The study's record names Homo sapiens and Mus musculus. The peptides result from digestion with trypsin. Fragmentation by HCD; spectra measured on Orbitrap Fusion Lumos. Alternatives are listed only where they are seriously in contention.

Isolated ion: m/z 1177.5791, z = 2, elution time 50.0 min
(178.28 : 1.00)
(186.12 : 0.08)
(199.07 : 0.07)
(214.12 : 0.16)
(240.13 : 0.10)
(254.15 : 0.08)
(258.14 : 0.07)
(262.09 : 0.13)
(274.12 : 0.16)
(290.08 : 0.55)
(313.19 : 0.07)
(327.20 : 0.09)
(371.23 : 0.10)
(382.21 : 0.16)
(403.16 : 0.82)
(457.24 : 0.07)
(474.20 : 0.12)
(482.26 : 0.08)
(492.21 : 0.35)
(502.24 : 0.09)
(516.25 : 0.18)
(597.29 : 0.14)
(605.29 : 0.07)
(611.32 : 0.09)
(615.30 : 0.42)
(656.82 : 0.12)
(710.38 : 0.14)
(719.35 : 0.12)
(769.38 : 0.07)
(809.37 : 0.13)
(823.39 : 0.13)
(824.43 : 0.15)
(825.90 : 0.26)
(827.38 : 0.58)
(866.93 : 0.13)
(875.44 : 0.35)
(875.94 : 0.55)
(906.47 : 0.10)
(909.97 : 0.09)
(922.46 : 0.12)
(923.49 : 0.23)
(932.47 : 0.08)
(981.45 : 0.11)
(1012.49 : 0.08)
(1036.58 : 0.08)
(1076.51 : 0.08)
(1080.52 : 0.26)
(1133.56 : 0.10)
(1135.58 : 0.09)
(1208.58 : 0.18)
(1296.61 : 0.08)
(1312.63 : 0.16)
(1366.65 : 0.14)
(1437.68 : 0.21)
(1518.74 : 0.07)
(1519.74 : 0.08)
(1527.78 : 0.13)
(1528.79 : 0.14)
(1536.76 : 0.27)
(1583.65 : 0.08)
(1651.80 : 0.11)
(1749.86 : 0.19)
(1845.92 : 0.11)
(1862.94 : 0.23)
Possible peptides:
* EKLEDPDPGVQSAAVNVIC[Carbamidomethyl]ELA | secure
Molecular formula: C100H164N26O37S | Explained intensity: 71% | Cleavages seen: 14 of 21 | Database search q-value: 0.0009 | Observed mass: 2353.144 Da | Termini: one end was not made by the enzyme
Peak identities:
186.12  int. VN-CO
214.12  int. VN
240.13  b2-H2O
254.15  int. PGV
258.14  b2
262.09  int. C[Carbamidomethyl]E-CO
274.12  int. IC[Carbamidomethyl]
290.08  int. C[Carbamidomethyl]E
313.19  int. VNV
327.20  int. NVI
371.23  b3
382.21  int. PGVQ
403.16  int. IC[Carbamidomethyl]E
474.20  y4-H2O
482.26  b4-H2O
492.21  y4
516.25  int. IC[Carbamidomethyl]EL
597.29  b5-H2O
605.29  y5
615.30  b5
719.35  b14++
809.37  b7-H2O
825.90  b16++
827.38  b7
866.93  b17-NH3++
875.44  b17++
875.94  b17++ isotope
981.45  b9
1076.51  b20++
1080.52  b10
1208.58  b11
1366.65  b13
1437.68  b14
1518.74  b15-H2O
1519.74  b15-NH3
1527.78  y15
1528.79  y15 isotope
1536.76  b15
1749.86  b17
1845.92  b18-NH3
1862.94  b18